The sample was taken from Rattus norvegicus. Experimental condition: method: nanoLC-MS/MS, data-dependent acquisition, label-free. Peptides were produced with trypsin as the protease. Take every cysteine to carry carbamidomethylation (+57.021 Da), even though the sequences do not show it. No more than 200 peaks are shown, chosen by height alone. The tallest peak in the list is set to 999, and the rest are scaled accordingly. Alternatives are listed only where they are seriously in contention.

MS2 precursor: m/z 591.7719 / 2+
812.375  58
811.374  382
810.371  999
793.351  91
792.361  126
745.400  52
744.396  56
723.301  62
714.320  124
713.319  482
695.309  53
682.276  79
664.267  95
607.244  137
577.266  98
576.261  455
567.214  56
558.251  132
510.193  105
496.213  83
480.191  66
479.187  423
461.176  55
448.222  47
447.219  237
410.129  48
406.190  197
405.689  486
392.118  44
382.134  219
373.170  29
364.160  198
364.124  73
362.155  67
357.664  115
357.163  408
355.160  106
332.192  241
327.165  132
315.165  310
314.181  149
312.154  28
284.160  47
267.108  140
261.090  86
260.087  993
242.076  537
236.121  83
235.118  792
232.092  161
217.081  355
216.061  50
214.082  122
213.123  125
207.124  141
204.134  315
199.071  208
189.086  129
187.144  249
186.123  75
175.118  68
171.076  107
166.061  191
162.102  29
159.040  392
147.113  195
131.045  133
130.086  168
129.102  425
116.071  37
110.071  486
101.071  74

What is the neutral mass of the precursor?
1181.529 Da, from (m/z − 1.00728) × 2.

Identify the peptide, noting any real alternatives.
(carb)-DTLPHEDQGK - probable

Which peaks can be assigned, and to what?
101.071 is imm. Q; 110.071 is imm. H; 129.102 is y1-H2O; 130.086 is y1-NH3; 131.045 is a1; 147.113 is y1; 159.040 is b1; 186.123 is y2-H2O; 204.134 is y2; 207.124 is internal PH-CO; 232.092 is a2; 235.118 is internal PH; 236.121 is internal PH isotope; 242.076 is b2-H2O; 260.087 is b2; 261.090 is b2 isotope; 267.108 is internal HE; 314.181 is y3-H2O; 315.165 is y3-NH3; 332.192 is y3; 355.160 is b3-H2O; 357.163 is y6(2+); 357.664 is y6(2+) isotope; 364.124 is internal HED-H2O; 364.160 is internal PHE; 373.170 is b3; 382.134 is internal HED; 405.689 is y7(2+); 406.190 is y7(2+) isotope; 447.219 is y4; 448.222 is y4 isotope; 479.187 is internal PHED; 480.191 is internal PHED isotope; 510.193 is internal HEDQ; 558.251 is y5-H2O; 576.261 is y5; 577.266 is y5 isotope; 607.244 is internal PHEDQ; 664.267 is internal PHEDQG; 695.309 is y6-H2O; 713.319 is y6; 714.320 is y6 isotope; 792.361 is y7-H2O; 793.351 is y7-NH3; 810.371 is y7; 811.374 is y7 isotope; 812.375 is y7 2nd isotope

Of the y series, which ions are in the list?
y1, y2, y3, y4, y5, y6 and y7.

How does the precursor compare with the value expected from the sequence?
The m/z should be 591.7729 in theory, so the error is -1.7 ppm.

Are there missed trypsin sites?
No missed cleavages.